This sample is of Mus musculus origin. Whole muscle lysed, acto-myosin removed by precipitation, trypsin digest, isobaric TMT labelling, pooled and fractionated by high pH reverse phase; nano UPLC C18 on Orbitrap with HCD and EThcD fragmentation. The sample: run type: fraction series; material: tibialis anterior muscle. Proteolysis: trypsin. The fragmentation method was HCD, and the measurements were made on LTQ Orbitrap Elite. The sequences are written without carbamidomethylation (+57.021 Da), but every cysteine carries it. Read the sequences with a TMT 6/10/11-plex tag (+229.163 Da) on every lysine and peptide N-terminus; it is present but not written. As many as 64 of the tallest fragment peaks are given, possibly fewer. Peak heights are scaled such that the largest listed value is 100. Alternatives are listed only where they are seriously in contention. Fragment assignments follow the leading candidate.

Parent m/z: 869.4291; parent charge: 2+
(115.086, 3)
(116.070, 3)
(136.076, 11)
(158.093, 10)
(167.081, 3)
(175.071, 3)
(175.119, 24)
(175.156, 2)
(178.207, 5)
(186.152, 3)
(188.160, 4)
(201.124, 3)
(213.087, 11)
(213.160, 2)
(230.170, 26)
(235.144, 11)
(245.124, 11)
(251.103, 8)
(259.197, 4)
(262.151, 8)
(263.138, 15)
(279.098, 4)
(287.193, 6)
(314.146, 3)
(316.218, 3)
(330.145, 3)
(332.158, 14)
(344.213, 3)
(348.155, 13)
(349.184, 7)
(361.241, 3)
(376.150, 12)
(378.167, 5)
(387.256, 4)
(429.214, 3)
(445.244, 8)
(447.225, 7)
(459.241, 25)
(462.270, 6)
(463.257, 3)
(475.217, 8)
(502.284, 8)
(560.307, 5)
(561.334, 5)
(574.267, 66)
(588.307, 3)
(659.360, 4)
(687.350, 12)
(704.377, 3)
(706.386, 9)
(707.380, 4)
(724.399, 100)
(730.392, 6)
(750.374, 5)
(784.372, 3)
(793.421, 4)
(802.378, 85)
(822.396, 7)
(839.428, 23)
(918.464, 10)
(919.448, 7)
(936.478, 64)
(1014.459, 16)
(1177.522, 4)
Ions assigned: y1 175.119 | y2 262.151 | y3 349.184 | y4 462.270 | y5 561.334 | y6 724.399 | y7 839.428 | y8 936.478 | b1 287.193 | b2 344.213 | b3 459.241 | b4 574.267 | b5 687.350 | b6 802.378 | b8 1014.459 | b9 1177.522 | y1-NH3 158.093 | y2-NH3 245.124 | y3-NH3 332.158 | y4-NH3 445.244 | y6-H2O 706.386 | y7-NH3 822.396 | y8-H2O 918.464 | y8-NH3 919.448 | b6-H2O 784.372 | a1 259.197 | a2 316.218 | a5 659.360 | int. SS 175.071 | int. LS 201.124 | int. DP 213.087 | int. VL 213.160 | int. YV-CO 235.144 | int. N[+0.9840]Y-CO 251.103 | int. YV 263.138 | int. N[+0.9840]Y 279.098 | int. PN[+0.9840]Y 376.150 | int. N[+0.9840]YV 378.167 | int. YVLS 463.257 | int. PN[+0.9840]YV 475.217 | int. PN[+0.9840]YVL 588.307 | imm(Y) 136.076 | intact tag 230.170
Interpretation: GGDDLDPN[+0.9840]YVLSSR
Assignment confidence: 99%
Formula: C71[13C]4H117N18[15N]O28
Error: +0.9 ppm
Measured neutral mass: 1736.844 Da
Order not fixed by the main ion series: none